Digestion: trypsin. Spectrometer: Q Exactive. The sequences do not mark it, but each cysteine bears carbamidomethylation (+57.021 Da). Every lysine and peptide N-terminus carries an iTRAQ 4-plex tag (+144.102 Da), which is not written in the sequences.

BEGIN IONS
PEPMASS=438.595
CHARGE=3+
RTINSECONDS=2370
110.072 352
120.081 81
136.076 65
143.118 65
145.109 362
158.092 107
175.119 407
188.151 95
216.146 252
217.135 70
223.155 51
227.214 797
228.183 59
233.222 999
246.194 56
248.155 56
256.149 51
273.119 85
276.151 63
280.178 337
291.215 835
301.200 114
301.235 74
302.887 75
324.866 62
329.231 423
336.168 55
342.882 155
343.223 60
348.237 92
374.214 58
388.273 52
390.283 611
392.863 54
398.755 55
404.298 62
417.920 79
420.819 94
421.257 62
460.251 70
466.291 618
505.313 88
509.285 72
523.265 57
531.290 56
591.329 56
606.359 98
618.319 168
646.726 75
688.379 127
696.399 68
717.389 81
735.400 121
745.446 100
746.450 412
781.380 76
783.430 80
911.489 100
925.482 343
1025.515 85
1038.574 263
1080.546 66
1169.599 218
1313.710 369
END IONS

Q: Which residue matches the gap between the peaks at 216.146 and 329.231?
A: The match is leucine or isoleucine (L/I): gap 113.085, residue mass 113.084.

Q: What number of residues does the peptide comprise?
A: A total of 9 residues.

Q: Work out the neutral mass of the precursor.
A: 1312.763 Da; that is (m/z − 1.00728) times 3.

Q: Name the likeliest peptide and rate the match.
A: AIHIETDVK
Match confidence: high

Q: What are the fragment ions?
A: 110.072 = immonium H, 145.109 = intact tag, 188.151 = a1+, 216.146 = b1+, 291.215 = y1+, 301.235 = a2+, 329.231 = b2+, 390.283 = y2+, 466.291 = b3+, 505.313 = y3+, 606.359 = y4+, 717.389 = y5-H2O+, 735.400 = y5+

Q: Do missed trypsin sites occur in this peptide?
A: Zero.